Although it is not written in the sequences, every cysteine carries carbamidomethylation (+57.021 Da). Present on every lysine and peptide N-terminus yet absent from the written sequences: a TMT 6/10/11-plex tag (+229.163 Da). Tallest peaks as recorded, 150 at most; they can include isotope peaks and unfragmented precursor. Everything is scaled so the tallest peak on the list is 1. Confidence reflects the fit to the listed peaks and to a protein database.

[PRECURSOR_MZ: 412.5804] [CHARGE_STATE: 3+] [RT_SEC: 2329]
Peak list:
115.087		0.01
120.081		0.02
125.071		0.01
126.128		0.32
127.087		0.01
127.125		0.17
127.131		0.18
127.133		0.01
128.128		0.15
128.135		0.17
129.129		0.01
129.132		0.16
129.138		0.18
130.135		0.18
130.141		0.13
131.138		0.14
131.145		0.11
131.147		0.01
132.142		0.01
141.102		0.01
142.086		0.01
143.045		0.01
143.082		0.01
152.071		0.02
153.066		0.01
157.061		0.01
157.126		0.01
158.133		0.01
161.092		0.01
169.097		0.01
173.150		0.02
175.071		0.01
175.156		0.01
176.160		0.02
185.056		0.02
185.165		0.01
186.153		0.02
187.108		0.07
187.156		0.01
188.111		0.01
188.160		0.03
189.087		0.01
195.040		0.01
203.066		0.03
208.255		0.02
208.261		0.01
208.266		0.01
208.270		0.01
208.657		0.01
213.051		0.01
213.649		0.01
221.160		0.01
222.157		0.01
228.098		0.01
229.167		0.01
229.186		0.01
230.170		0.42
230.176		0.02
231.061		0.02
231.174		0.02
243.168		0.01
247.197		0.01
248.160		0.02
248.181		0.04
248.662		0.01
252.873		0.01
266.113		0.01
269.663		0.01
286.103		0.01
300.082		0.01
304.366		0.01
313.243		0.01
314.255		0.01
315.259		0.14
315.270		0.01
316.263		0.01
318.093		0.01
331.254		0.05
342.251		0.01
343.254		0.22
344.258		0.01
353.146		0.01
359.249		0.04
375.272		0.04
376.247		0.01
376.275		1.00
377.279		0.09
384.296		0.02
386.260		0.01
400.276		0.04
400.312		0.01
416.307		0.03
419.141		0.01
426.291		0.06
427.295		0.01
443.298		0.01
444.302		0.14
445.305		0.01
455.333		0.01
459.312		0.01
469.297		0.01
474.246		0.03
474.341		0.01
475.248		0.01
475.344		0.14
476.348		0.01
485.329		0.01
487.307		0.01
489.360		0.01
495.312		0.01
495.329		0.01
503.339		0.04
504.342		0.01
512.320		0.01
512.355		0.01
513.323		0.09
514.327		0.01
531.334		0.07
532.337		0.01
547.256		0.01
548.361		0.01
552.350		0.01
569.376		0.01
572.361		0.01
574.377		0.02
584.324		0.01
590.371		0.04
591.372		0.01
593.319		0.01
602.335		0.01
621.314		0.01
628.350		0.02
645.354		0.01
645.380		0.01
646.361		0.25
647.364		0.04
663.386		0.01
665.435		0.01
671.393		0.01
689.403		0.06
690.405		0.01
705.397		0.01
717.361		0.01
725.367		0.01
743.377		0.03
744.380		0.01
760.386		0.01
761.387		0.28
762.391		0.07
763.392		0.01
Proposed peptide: LTSDDVK (secure, 99%)
Modified residues: only the fixed ones
Elemental formula: C48[13C]8H96N10[15N]2O18
Error: +1.5 ppm
Bonds covered: 6 of 6
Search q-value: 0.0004
Observed mass: 1234.719 Da
Stretches of unproven order: none
Peak labels:
- reporter ion, 126.13
- reporter ion, 127.13
- reporter ion, 127.13
- reporter ion, 127.13
- reporter ion, 128.13
- reporter ion, 128.14
- reporter ion, 129.13
- reporter ion, 129.13
- reporter ion, 129.14
- reporter ion, 130.14
- reporter ion, 130.14
- reporter ion, 131.14
- reporter ion, 131.15
- reporter ion, 131.15
- reporter ion iso1, 132.14
- int TS-CO, 161.09
- int SD-CO, 175.07
- int SD-H2O, 185.06
- int TS, 189.09
- int SD, 203.07
- tag ion, 230.17
- int DD, 231.06
- tag ion iso1, 231.17
- int SDD-H2O, 300.08
- a(1), 315.26
- a(1) iso1, 316.26
- int SDD, 318.09
- b(1), 343.25
- b(1) iso1, 344.26
- y(1)-NH3, 359.25
- y(1), 376.28
- y(1) iso1, 377.28
- a(2), 416.31
- int TSDD, 419.14
- b(2)-H2O, 426.29
- b(2)-H2O iso1, 427.30
- b(2), 444.30
- b(2) iso1, 445.31
- y(2), 475.34
- y(2) iso1, 476.35
- a(3), 503.34
- a(3) iso1, 504.34
- b(3)-H2O, 513.32
- b(3)-H2O iso1, 514.33
- b(3), 531.33
- b(3) iso1, 532.34
- y(3)-H2O, 572.36
- y(3), 590.37
- y(3) iso1, 591.37
- b(4)-H2O, 628.35
- b(4), 646.36
- b(4) iso1, 647.36
- y(4), 705.40
- b(5)-H2O, 743.38
- b(5)-H2O iso1, 744.38
- b(5), 761.39
- b(5) iso1, 762.39
- b(5) iso2, 763.39

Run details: The analysed material came from Homo sapiens. The sample: run type: fraction series; material: cells; fraction: 3. The peptides result from digestion with trypsin. For these measurements the instrument was Q Exactive HF and fragmentation was done by HCD.